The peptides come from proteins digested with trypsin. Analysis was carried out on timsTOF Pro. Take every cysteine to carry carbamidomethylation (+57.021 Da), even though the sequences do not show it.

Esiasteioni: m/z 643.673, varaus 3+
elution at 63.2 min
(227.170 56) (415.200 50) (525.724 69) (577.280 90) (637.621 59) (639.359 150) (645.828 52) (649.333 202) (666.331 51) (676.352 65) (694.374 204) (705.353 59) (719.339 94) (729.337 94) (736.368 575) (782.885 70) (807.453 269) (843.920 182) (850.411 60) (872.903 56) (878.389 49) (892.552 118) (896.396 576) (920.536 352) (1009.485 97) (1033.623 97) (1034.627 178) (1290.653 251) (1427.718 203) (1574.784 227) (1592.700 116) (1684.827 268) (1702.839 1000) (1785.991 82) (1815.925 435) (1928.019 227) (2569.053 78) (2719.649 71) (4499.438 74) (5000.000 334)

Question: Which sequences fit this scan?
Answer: LLQFHPALLCSSNAMVK [99%]

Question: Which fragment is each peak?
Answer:
  649.333 y6
  736.368 y7
  896.396 y8
  1009.485 y9
  1290.653 y12
  645.828 y12^2
  1427.718 y13
  1574.784 y14
  1702.839 y15
  1815.925 y16
  639.359 b5
  807.453 b7
  920.536 b8
  1033.623 b9
  719.339 y7-17
  878.389 y8-18
  705.353 y13-18^2
  1684.827 y15-18